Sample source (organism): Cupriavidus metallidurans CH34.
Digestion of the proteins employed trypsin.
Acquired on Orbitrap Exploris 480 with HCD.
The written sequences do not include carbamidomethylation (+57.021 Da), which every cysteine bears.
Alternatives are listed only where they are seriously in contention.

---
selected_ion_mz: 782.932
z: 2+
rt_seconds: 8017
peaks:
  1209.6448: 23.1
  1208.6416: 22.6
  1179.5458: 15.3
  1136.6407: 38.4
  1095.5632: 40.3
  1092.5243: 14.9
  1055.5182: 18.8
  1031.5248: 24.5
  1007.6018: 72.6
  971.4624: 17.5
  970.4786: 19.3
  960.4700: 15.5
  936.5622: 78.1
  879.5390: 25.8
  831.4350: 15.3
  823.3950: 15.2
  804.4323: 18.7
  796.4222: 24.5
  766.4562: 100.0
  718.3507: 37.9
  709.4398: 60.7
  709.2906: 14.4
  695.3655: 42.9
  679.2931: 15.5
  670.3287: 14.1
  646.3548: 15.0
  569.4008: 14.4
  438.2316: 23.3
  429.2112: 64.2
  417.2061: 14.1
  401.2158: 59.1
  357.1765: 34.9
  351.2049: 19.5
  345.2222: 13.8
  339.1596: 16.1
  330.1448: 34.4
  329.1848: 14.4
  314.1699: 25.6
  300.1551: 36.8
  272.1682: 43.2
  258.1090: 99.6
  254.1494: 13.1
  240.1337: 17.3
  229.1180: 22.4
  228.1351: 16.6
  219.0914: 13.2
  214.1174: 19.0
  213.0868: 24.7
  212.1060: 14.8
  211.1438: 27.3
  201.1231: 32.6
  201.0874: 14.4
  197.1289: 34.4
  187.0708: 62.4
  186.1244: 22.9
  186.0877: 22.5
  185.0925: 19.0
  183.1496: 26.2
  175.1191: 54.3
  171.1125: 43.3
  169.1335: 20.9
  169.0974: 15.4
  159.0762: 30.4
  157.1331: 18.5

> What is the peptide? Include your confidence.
{"(-17.03)-QFAVEAGLGPVLQPR": "90%"}

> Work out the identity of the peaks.
y_1 175.1191; int. GLG 228.1351; int. GPV 254.1494; int. EAG 258.1090; y_2 272.1682; int. AVE 300.1551; b_3 330.1448; int. VEAG 357.1765; a_4 401.2158; b_4 429.2112; y_6 709.4398; y_7 766.4562; y_8 879.5390; y_9 936.5622; y_10 1007.6018; y_11 1136.6407